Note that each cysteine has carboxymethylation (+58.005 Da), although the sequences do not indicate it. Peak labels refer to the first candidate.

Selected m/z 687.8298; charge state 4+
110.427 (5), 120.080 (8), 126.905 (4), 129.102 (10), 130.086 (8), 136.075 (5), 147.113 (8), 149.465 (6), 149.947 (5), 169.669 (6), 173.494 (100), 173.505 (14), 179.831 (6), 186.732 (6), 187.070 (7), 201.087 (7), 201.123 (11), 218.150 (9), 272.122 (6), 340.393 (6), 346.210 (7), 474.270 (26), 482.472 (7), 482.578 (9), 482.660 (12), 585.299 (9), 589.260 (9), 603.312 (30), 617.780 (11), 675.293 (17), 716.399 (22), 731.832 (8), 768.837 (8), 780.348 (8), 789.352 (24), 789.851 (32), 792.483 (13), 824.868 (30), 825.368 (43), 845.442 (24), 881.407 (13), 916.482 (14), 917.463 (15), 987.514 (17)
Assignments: y1-H2O+ at 129.10, y1-NH3+ at 130.09, y1+ at 147.11, AE internal at 201.09, y2-NH3+ at 201.12, y2+ at 218.15, y4+ at 346.21, y6+ at 474.27, y7-H2O+ at 585.30, y7+ at 603.31, b11++ at 617.78, b12++ at 675.29, y8+ at 716.40, b13++ at 731.83, b14-H2O++ at 780.35, b14++ at 789.35, b14++ M+1 at 789.85, b15++ at 824.87, b15++ M+1 at 825.37, y9+ at 845.44, b16++ at 881.41, y10+ at 916.48, y11+ at 987.51
Suggested sequence: N[+0.9840]KSEDSTKDDIDLDALAAEIEGAGAAK, probability 0.90
Modifications: deamidation on N1
Chemical formula: C113H186N30O49
Cleavages seen: 14 of 26
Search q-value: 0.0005
From protein: Eukaryotic translation initiation factor 5B (EIF5B, O60841)
Organism: Homo sapiens
Stretches of unproven order: N1-I11, G22-A23, G24-A25

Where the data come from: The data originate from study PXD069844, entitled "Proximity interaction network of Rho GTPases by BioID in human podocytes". The specimen is from Homo sapiens. Sample details: material: immortalized podocytes, streptavidin pulldown. Cleaved with trypsin. The instrument was Orbitrap Fusion.